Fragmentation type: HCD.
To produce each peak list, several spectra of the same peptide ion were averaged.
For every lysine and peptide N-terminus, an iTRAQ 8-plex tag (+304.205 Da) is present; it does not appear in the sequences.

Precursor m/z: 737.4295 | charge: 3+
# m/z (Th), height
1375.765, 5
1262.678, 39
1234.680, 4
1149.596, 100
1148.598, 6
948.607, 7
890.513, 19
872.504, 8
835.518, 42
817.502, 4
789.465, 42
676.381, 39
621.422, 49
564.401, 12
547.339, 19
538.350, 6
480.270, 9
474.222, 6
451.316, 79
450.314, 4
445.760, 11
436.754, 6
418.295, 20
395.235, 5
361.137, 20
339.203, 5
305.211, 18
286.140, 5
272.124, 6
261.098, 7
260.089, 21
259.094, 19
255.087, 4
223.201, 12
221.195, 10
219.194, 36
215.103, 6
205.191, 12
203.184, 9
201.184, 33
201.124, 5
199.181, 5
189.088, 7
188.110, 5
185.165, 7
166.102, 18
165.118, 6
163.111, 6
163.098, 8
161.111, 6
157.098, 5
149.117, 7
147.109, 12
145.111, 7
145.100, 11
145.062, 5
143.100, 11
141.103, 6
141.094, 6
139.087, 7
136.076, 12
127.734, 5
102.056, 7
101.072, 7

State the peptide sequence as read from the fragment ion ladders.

The uncharged mass of the precursor at m/z 737.4295 (3+) is 2209.267 Da.

y fragments, read from the C-terminus, starting with one water and one proton (19.018):
y1 451.316: +432.298 = K(+304.21)
y2 564.401: +113.085 = L/I
y3 621.422: +57.021 = G
y5 835.518: +214.096 = a gap (could be D + V, in either order)
y6 948.607: +113.089 = L/I
From the last y ion up to MH+: 1261.67 = unidentified residues

b ions in order from the N-terminus, measured from a proton (1.007):
b1 418.295: +417.288 = L/I with the terminal +304.21
b2 547.339: +129.044 = E
b3 676.381: +129.042 = E
b4 789.465: +113.084 = L/I
b5 890.513: +101.048 = T
b ion 1149.596: +259.083 = a gap (could be M + Q, in either order)
b ion 1262.678: +113.082 = L/I
b ion 1375.765: +113.087 = L/I

So far the sequence reads LEELT<259.083>LL<214.096>GLK, with masses in place of the unread parts. Read L as L or I.

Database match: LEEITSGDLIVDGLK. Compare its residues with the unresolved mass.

The gap of 259.083 is SGD, calculated 259.080.
The gap of 214.096 is VD, calculated 214.095.
Whole peptide: calculated 2209.267 Da, measured 2209.267.

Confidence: confident, 99%
Peaks accounted for: y1 (451.316); y2 (564.401); y3 (621.422); y5 (835.518); y6 (948.607); b1 (418.295); b2 (547.339); b3 (676.381); b4 (789.465); b5 (890.513); b8 (1149.596); b9 (1262.678); b10 (1375.765); y5-H2O (817.502); b5-H2O (872.504); a9 (1234.680); internal SG (145.062); internal TS (189.088); internal VD (215.103); internal EE (259.094); internal SGD (260.089); internal VDG (272.124); internal GDL (286.140); internal TSGD (361.137); immonium E (102.056); whole tag (305.211)